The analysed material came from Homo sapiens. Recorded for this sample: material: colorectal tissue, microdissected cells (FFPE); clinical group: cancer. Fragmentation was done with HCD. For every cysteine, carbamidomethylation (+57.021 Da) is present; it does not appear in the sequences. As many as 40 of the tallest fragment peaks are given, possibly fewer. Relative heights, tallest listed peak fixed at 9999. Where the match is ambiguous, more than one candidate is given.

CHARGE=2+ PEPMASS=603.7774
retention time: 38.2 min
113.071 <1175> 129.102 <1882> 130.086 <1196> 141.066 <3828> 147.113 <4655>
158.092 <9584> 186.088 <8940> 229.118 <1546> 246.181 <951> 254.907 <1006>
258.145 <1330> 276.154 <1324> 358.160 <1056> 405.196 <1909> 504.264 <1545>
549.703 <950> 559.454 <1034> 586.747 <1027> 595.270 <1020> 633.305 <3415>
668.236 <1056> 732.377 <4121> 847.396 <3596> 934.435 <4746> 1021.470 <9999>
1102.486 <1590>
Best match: NASSDVEVEEK
Confidence: very strong, 99%
Runners-up: none found
PTMs: none; Formula: C48H79N13O23; Calculated mass: 1205.5412 Da; Source protein: PC4 and SFRS1-interacting protein (PSIP1, O75475); Protein's organism: Homo sapiens; Precursor neutral mass: 1205.540 Da
Ions assigned: 147.113 = y1+; 276.154 = y2+; 405.196 = y3+; 504.264 = y4+; 633.305 = y5+; 732.377 = y6+; 847.396 = y7+; 934.435 = y8+; 1021.470 = y9+; 186.088 = b2+; 129.102 = y1-H2O+; 130.086 = y1-NH3+; 258.145 = y2-H2O+; 158.092 = a2+; 595.270 = prec-NH3++; 229.118 = internal VE; 358.160 = internal EVE